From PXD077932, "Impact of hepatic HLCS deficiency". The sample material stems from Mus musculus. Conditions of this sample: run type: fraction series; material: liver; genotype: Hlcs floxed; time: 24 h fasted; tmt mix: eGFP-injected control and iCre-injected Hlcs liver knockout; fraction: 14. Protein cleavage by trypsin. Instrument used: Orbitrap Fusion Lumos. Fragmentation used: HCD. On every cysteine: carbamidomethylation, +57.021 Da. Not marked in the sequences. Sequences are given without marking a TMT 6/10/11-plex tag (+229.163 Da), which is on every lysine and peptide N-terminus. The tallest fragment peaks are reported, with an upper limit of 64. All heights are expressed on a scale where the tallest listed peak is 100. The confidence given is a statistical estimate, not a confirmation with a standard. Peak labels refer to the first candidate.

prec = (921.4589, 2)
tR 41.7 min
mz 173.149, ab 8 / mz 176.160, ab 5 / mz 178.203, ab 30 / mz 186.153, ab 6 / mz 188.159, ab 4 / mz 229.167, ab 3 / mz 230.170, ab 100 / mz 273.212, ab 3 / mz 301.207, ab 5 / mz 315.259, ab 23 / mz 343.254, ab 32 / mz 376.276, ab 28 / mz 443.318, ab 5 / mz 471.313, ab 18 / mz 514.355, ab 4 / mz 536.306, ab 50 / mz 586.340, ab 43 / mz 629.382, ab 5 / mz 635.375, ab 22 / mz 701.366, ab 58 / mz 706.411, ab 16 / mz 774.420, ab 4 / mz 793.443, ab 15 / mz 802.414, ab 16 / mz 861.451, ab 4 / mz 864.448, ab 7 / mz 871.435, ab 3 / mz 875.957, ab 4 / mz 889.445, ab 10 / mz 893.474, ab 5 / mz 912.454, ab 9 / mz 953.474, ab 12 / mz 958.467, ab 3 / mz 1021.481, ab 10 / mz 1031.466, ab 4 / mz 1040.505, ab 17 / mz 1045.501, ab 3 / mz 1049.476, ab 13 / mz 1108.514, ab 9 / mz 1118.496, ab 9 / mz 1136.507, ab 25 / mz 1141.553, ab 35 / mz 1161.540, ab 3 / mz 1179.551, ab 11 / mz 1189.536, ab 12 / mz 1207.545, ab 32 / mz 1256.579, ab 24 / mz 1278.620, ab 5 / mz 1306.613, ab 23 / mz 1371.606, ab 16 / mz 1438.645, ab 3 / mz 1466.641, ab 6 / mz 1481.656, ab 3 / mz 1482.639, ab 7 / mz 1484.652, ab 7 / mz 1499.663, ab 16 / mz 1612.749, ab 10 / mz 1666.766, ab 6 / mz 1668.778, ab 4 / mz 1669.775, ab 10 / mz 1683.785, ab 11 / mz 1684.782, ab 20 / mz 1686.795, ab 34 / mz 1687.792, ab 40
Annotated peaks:
y(1) 376.28
y(2) 536.31
y(3) 635.38
y(4) 706.41
y(5) 793.44
y(6) 953.47
y(7) 1040.51
y(8) 1141.55
y(9) 1256.58
y(10) 1371.61
y(11) 1499.66
b(1) 343.25
b(2) 471.31
b(3) 586.34
b(4) 701.37
b(5) 802.41
b(6) 889.45
b(7) 1049.48
b(8) 1136.51
b(9) 1207.55
b(10) 1306.61
b(11) 1466.64
y(11)-H2O 1481.66
y(11)-NH3 1482.64
b(6)-H2O 871.44
b(7)-H2O 1031.47
b(8)-H2O 1118.50
b(9)-H2O 1189.54
a(1) 315.26
a(2) 443.32
a(5) 774.42
a(6) 861.45
a(7) 1021.48
a(8) 1108.51
a(9) 1179.55
a(10) 1278.62
a(11) 1438.65
parent-H2O++ 912.45
intact tag 230.17
Interpretation: LQDDTSCSAVCK, near certain
Modified residues: only the fixed ones
Formula: C69[13C]8H130N18[15N]2O27S2
Theoretical neutral mass: 1840.9065 Da
Explained intensity: 76%
Bonds covered: 11 of 11
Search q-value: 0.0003
From protein: Tetraspanin-31 (Tspan31, Q9CQ88)
Position in protein: 140-151
Measured neutral mass: 1840.903 Da